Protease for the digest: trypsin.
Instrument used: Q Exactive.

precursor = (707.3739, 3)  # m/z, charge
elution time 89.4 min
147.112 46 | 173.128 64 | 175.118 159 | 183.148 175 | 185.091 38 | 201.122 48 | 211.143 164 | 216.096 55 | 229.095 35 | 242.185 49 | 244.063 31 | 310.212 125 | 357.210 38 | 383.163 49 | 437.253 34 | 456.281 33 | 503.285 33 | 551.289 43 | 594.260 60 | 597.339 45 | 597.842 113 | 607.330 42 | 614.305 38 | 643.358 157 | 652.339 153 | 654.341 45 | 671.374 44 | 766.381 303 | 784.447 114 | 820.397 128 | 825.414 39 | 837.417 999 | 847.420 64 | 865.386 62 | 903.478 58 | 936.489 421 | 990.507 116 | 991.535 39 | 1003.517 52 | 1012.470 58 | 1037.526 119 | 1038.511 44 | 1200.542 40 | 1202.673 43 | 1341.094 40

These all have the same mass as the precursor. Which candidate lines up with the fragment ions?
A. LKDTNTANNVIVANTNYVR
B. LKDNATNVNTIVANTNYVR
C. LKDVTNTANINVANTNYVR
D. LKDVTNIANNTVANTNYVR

D = LKDVTNIANNTVANTNYVR.

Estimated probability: 99%
What each peak is: 173.128 VT-CO internal | 175.118 y1 | 201.122 VT internal | 216.096 TN internal | 242.185 b2 | 357.210 b3 | 437.253 y3 | 456.281 b4 | 551.289 y4 | 652.339 y5 | 654.341 b6-NH3 | 671.374 b6 | 766.381 y6 | 784.447 b7 | 820.397 y7-NH3 | 837.417 y7 | 936.489 y8 | 1037.526 y9